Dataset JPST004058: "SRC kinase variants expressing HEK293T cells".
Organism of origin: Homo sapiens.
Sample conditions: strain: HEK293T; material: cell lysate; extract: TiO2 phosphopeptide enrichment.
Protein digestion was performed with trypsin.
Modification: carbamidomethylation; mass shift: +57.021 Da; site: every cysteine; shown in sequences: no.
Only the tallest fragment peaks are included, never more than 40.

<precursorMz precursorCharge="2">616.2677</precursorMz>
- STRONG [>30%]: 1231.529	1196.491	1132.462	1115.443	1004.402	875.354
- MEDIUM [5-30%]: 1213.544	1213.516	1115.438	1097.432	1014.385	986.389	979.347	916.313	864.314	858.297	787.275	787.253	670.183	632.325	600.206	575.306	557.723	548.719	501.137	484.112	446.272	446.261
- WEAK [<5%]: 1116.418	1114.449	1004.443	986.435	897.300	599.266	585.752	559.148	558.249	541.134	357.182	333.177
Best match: VQEY[Phospho]GELDAK [very high, 99%]
Modifications: phosphorylation on Y4
Error: +3.2 ppm
Intensity explained: 63%
Bond coverage: 8 of 9
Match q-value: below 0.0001
From protein: Protein SDA1 homolog (SDAD1, Q9NVU7)
Protein's organism: Homo sapiens
Precursor neutral mass: 1230.521 Da
Order taken from the database: A9-K10
Peak labels:
1004.402,y8+
1231.529,parent+
1132.462,y9+
875.354,y7+
986.389,y8-H2O+
632.325,y6+
1115.438,y9-NH3+
557.723,y9-H2O++
600.206,b4+
1014.385,b8+
446.261,y4+
575.306,y5+
501.137,internal QEY[Phospho]
357.182,b3+
559.148,internal EY[Phospho]GE
333.177,y3+
1114.449,y9-H2O+